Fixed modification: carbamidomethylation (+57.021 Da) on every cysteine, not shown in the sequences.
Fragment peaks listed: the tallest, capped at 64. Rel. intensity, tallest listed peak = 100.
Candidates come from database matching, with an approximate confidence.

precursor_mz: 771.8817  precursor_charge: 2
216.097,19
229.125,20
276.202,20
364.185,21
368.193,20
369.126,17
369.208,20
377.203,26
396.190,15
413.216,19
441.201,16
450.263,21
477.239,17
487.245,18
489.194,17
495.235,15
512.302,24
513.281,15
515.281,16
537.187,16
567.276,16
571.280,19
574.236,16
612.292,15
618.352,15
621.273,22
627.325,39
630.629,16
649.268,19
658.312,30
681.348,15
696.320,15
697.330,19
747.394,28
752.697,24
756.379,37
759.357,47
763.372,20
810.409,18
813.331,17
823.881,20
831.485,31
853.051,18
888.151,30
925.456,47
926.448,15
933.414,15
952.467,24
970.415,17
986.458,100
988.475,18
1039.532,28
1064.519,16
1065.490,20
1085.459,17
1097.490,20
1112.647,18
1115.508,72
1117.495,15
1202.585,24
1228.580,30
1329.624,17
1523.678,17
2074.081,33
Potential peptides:
#1 VNTLETEEWFFK, almost certain
Chemical formula: C73H103N15O22 | Mass error: +5.6 ppm | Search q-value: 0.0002 | From protein: Tyrosine-protein kinase Lyn (Lyn, P25911) | Protein's organism: Mus musculus | Measured neutral mass: 1541.749 Da | Residues whose order the peaks leave open: V1-N2, T6-E7, W9-K12
Peak annotations: 627.325 (y4) | 756.379 (y5) | 763.372 (prec-NH3^2) | 986.458 (y7) | 1085.459 (b9-NH3) | 1097.490 (y8-H2O) | 1115.508 (y8) | 1228.580 (y9) | 1329.624 (y10)

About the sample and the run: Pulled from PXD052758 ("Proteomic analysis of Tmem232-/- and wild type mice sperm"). Species sampled: Mus musculus. Sperm lysed in 8 M urea with protease inhibitors, sonicated, BCA-quantified, trypsin-digested, TMT-labelled; UPLC coupled to timsTOF Pro; MaxQuant search against UniProt mouse. The sample: material: sperm from caudal epididymis; time: 8 weeks old; multiplexed genotypes: Tmem232 knockout and wild type. The peptides result from digestion with trypsin. Note that the instrument was timsTOF Pro. Fragment peaks have been charge-reduced to 1+ wherever their charge could be determined.